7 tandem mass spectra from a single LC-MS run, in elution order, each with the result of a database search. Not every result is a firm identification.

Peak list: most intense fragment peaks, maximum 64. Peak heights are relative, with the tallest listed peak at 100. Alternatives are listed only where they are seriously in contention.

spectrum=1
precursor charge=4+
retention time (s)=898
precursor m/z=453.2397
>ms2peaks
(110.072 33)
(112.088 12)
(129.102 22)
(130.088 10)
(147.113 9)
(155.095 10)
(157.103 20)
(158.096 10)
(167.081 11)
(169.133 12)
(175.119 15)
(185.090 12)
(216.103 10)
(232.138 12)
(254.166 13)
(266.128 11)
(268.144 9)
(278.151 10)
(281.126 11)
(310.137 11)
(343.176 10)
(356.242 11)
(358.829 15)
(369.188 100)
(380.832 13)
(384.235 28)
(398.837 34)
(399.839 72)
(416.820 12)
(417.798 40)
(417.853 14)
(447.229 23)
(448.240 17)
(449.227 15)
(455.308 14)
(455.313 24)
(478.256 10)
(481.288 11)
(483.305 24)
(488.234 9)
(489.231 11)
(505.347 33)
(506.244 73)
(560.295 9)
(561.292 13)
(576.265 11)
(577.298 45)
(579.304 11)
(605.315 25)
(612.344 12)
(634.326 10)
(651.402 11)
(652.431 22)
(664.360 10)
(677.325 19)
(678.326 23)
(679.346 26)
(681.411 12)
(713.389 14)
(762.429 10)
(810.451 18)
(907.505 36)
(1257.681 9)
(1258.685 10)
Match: RPDHVPSNPPTHQSLK (confident)
Organism: Corynebacterium glutamicum
Measured neutral mass: 1808.930 Da
Matched peaks:
b3	369.188
b4	506.244
y8	907.505
immonium H	110.072
b5	605.315
y1-H2O	129.102
y7	810.451
y6	713.389
b2	254.166
y5	612.344
immonium R-NH3	112.088
a4	478.256
y1-NH3	130.088
b6-NH3^2	343.176
y1	147.113
b4-H2O	488.234
Probably mixed in: VQRVPVTESQGR (3+), giving y1 175.119, b3 384.235, y4 447.229, b4 483.305, y6 677.325

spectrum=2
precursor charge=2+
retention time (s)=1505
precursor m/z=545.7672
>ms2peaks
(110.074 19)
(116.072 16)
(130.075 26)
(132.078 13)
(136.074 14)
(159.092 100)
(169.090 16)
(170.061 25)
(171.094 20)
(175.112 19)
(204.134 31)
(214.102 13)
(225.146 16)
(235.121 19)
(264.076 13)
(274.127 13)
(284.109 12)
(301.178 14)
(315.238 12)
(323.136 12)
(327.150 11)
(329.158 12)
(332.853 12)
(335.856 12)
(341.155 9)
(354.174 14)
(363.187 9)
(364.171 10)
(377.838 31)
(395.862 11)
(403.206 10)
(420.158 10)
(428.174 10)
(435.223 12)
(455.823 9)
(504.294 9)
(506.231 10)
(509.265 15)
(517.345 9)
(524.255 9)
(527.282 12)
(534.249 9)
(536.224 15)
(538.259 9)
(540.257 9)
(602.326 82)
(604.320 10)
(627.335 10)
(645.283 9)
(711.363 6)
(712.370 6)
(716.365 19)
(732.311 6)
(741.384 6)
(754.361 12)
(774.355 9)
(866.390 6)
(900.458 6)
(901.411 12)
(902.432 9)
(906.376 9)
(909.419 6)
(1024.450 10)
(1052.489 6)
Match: STWNPAASTR (probable)
Organism: Corynebacterium glutamicum
Measured neutral mass: 1089.520 Da
Matched peaks:
immonium W	159.092
y6	602.326
y7	716.365
internal-NPAA	354.174
y8	902.432

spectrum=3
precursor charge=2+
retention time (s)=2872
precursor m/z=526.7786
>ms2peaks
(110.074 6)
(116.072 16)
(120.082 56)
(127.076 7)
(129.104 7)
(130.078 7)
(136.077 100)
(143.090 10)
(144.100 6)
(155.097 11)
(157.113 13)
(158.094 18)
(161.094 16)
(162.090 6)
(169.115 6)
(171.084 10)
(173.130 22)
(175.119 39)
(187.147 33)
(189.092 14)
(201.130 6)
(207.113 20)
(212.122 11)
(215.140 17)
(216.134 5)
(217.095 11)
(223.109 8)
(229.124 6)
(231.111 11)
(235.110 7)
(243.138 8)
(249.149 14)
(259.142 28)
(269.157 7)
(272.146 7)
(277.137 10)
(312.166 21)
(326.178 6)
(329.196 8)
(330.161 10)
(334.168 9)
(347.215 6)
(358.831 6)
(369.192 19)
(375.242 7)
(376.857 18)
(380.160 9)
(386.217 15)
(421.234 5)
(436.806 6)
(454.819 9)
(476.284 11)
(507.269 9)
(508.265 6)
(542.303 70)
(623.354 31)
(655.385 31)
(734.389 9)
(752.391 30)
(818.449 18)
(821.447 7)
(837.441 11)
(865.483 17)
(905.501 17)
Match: FSYIGVGPGR (confident)
Organism: Corynebacterium glutamicum
Measured neutral mass: 1051.543 Da
Matched peaks:
immonium Y	136.077
y6	542.303
immonium F	120.082
y1	175.119
y7	655.385
y3-NH3	312.166
a2	207.113
y4-NH3	369.192
y1-NH3	158.094
y8	818.449
y9	905.501
y4	386.217
b2-H2O	217.095
b3-H2O	380.160
y3	329.196
b2	235.110

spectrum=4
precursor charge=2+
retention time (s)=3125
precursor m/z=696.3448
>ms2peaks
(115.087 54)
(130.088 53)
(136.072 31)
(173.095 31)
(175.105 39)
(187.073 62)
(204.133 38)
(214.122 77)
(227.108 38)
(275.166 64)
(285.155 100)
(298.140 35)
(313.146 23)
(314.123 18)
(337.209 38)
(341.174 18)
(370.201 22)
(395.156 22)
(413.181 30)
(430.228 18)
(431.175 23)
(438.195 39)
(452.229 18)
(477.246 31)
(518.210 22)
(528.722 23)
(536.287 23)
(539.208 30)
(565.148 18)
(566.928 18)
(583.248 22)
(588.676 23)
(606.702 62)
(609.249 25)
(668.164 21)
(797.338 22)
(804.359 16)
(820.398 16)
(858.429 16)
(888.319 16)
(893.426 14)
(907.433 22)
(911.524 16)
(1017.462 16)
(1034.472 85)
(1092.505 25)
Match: AAAASLDDVTAMAGK (probable)
Organism: Corynebacterium glutamicum
Measured neutral mass: 1390.675 Da
Matched peaks:
b4	285.155
b3	214.122
y3	275.166
a2	115.087
y1-NH3	130.088
y2	204.133
y5	477.246
internal-SLDD	431.175
y9	907.433

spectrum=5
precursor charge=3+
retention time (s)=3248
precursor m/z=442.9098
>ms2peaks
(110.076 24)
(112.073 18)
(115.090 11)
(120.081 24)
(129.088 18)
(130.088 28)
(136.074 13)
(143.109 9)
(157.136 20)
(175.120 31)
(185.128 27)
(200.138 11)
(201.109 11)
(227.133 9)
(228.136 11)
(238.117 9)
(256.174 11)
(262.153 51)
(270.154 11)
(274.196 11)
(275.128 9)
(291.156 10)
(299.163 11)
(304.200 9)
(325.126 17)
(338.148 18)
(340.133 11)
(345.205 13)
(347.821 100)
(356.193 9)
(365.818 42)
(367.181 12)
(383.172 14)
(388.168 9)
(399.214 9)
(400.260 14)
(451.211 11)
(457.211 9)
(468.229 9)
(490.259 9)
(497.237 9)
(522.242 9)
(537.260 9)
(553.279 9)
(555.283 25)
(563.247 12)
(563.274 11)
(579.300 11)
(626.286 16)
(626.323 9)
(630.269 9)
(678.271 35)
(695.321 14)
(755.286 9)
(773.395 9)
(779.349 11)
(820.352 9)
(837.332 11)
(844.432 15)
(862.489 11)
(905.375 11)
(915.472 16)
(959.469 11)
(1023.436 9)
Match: GAVALAAFAHEAAK (probable)
Organism: Corynebacterium glutamicum
Measured neutral mass: 1325.708 Da
Matched peaks:
y1-NH3	130.088
y5	555.283
immonium F	120.081
y9	915.472
y8	844.432
a3	200.138
b3	228.136
y4-NH3^2	201.109
y6	626.323
y7	773.395

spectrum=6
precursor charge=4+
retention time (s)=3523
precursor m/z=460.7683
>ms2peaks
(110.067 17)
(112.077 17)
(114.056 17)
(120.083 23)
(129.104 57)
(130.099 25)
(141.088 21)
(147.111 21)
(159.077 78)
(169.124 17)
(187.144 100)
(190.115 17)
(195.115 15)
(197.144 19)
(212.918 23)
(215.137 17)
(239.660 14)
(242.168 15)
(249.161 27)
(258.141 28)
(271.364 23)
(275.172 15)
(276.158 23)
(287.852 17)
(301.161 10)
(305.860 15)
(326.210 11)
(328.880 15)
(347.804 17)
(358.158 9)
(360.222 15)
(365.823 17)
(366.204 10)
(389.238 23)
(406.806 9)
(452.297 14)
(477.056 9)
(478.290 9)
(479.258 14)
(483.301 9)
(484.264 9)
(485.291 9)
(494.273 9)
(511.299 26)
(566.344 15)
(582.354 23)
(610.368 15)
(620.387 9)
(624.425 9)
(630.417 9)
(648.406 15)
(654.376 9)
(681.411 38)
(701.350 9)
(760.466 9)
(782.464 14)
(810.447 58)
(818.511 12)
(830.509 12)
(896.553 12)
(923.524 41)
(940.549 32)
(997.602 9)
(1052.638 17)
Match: DATLPVRGTVAELKLEK (probable)
Organism: Corynebacterium glutamicum
Measured neutral mass: 1839.044 Da
Matched peaks:
a2	159.077
b8	810.447
y2-H2O	258.141
y3	389.238
y2	276.158
y1	147.111
y7	830.509
y5	630.417

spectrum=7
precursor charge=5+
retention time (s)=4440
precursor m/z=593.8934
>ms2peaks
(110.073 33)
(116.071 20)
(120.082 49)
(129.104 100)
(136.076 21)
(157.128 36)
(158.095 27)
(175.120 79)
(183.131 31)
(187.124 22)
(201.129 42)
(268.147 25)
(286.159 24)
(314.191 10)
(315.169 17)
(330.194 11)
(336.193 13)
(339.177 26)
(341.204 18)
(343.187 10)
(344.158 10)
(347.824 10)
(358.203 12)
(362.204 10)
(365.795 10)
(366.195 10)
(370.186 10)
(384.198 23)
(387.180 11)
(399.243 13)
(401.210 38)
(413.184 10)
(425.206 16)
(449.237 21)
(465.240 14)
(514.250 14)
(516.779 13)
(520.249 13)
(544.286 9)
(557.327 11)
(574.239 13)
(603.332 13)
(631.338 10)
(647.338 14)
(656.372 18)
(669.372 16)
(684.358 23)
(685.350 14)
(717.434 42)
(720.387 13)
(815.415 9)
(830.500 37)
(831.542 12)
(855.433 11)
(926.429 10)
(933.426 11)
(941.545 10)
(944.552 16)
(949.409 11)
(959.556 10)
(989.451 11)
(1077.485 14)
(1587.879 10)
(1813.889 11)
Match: EVTGKPIMFASTGEKLDDFDVFHPER (possible)
Measured neutral mass: 2964.431 Da
Matched peaks:
y1	175.120
immonium F	120.082
y3	401.210
immonium H	110.073
y1-NH3	158.095
y6-NH3^2	384.198
internal-GEK	315.169
y5	685.350
b4	387.180

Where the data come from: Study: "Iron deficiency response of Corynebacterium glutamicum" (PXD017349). Organism: Corynebacterium glutamicum ATCC 13032. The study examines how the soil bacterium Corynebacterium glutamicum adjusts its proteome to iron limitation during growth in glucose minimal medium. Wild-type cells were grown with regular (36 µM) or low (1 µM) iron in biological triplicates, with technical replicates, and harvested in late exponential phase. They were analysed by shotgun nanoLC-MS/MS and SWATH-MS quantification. Sample conditions: strain: ATCC 13032; genotype: wild type; material: cells; medium: glucose minimal medium; time: late exponential phase; treatment: regular iron; dose: 36 µM iron. Proteolysis was carried out with trypsin. Which instrument? TripleTOF 6600.